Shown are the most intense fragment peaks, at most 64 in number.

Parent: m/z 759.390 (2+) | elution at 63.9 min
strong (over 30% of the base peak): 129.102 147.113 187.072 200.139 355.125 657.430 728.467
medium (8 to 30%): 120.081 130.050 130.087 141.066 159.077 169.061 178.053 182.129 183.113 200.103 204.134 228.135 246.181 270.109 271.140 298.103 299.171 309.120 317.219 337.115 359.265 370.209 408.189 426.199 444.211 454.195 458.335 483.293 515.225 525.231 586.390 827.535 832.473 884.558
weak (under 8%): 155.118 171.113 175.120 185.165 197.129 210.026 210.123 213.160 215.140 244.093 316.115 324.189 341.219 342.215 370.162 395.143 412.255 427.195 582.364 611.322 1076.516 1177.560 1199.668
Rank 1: QVLTDAETDEVLGK
Est. probability: 90%
Modifications: none | Elemental formula: C64H108N16O26 | Calculated mass: 1516.7621 Da | Share of listed intensity explained: 19% | Bonds covered: 6 of 13 | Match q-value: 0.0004
Ion assignments:
- y1-H2O, 129.102
- y1-NH3, 130.087
- y1, 147.113
- a2, 200.139
- y2, 204.134
- b2-H2O, 210.123
- b2, 228.135
- y3, 317.219
- b3-NH3, 324.189
- b3, 341.219
- y10, 1076.516
- y11, 1177.560

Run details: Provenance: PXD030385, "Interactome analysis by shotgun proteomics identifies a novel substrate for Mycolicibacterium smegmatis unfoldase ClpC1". Biological source: Mycolicibacterium smegmatis MC2 155. Anti-FLAG co-IP, SDS-PAGE, in-gel DTT/iodoacetamide and trypsin digestion, C18 desalting; Ultimate 3000 nano-LC, 150-min gradient, Q Exactive Orbitrap, data-dependent top10 HCD. Sample conditions: strain: MC2155; treatment: anti-FLAG co-immunoprecipitation. Digest: trypsin. Data acquired on Q Exactive.